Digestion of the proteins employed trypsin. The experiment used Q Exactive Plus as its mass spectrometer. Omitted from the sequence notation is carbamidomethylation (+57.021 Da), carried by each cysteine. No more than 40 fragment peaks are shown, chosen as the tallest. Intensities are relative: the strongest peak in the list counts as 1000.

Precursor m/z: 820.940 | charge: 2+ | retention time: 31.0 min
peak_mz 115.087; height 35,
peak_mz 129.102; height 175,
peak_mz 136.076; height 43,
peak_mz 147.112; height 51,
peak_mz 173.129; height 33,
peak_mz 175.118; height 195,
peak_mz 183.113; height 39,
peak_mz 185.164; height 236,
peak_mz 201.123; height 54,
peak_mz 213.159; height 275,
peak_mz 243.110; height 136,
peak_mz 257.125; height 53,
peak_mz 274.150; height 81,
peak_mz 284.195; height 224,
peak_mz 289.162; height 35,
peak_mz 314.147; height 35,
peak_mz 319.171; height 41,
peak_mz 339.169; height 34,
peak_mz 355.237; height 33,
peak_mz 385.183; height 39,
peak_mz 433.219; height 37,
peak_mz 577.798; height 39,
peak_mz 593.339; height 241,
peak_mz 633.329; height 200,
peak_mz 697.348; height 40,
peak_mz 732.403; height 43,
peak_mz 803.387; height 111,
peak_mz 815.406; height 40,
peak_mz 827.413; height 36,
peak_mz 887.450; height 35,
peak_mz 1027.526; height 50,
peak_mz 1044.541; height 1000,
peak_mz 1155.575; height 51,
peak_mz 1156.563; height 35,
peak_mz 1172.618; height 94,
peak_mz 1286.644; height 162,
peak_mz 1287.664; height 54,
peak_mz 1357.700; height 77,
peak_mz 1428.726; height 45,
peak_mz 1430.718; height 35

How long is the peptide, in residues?
The peptide is 16 residues long.

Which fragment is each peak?
y1 = 175.12, y3 = 319.17, y4 = 433.22, y6 = 633.33, y7 = 732.40, y10 = 1044.54, y11 = 1172.62, y12 = 1286.64, y13 = 1357.70, y14 = 1428.73, b2 = 213.16, b3 = 284.20, b4 = 355.24, y10-NH3 = 1027.53, y11-NH3 = 1155.58, y11-H2O++ = 577.80, a2 = 185.16, int(SL-CO) = 173.13, int(SL-H2O) = 183.11, int(SL) = 201.12, int(NQ) = 243.11, int(AAN) = 257.13, int(ANQ) = 314.15, int(AANQ) = 385.18

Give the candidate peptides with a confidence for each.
{"LVAANQPTNVSLNGSR": 0.99}

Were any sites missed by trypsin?
There are none.